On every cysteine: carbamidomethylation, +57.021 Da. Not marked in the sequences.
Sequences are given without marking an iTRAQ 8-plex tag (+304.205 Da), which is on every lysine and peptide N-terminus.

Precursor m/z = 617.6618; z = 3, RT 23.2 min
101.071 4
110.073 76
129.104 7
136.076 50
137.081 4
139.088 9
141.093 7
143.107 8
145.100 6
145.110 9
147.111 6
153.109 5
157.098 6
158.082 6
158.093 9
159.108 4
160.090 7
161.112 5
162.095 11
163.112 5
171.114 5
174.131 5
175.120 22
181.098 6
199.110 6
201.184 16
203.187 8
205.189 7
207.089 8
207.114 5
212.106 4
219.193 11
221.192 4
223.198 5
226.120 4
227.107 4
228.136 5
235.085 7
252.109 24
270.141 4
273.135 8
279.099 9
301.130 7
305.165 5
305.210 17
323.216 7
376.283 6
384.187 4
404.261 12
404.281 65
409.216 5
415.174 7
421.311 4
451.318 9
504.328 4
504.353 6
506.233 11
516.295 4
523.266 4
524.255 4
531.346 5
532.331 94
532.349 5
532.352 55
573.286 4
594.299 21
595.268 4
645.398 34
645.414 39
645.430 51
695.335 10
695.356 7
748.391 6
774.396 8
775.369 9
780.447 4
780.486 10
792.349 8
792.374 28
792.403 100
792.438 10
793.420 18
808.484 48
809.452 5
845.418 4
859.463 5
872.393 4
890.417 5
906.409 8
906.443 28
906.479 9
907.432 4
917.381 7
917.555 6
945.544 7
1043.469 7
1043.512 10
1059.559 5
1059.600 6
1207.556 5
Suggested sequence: VQIYHNPTANSFR [very high, 99%]
Calculated mass: 1849.9742 Da
Bonds covered: 11 of 12
Protein match: WH1 domain-containing protein (VASP, A0ABI8AJN7)
Residues: 36-48
Measured neutral mass: 1849.964 Da
Order not shown by the fragments: S11-F12
Assignments: 101.071 is imm Q | 110.073 is imm H | 136.076 is imm Y | 137.081 is imm Y isotope | 158.093 is y1-NH3 | 175.120 is y1 | 252.109 is internal HN | 273.135 is internal YH-CO | 301.130 is internal YH | 305.165 is y2-NH3 | 376.283 is a1 | 384.187 is internal NPTA | 404.281 is b1 | 409.216 is y3 | 415.174 is internal YHN | 504.353 is a2 | 506.233 is y4-NH3 | 523.266 is y4 | 532.331 is b2 | 594.299 is y5 | 595.268 is y10-NH3 2+ | 645.430 is b3 | 695.356 is y6 | 774.396 is y7-H2O | 775.369 is y7-NH3 | 792.403 is y7 | 808.484 is b4 | 906.443 is y8 | 917.555 is a5 | 945.544 is b5 | 1043.512 is y9 | 1059.600 is b6

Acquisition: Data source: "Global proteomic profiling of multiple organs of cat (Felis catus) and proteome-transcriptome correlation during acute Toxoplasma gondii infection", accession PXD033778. The sample was obtained from Felis catus. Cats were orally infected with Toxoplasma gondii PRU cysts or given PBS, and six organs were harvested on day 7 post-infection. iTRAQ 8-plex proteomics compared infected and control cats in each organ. Recorded for this sample: time: 7 days post-infection. Protein cleavage by trypsin. Acquisition instrument: TripleTOF 5600.